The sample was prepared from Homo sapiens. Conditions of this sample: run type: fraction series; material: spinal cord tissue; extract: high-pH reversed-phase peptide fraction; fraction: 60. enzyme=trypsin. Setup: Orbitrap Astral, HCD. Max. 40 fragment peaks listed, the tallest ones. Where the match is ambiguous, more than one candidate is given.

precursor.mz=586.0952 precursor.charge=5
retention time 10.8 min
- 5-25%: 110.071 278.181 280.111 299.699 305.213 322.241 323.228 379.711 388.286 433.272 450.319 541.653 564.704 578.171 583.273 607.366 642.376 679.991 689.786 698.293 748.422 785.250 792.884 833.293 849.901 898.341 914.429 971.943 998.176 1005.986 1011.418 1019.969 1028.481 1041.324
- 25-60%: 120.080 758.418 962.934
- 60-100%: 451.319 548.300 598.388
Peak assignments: 451.319 [y1], 598.388 [y2], 299.699 [y2^2], 758.418 [y3], 379.711 [y3^2], 433.272 [b1], 548.300 [b2], 792.884 [b11^2], 849.901 [b12^2], 914.429 [b13^2], 971.943 [b14^2], 1028.481 [b15^2], 962.934 [b14-H2O^2], 1019.969 [b15-NH3^2], 110.071 [immonium H], 120.080 [immonium F], 305.213 [tag ion]
Top hit: (+304.21)-QDPGTELLHC(+57.02)ENEDLIC(+57.02)FK(+304.21) (99%)
Molecular formula: C114[13C]14H202N28[15N]4O41S2; Calculated mass: 2925.4498 Da; Mass error: -3.5 ppm; Explained intensity: 70%; Backbone bonds with an ion: 10 of 18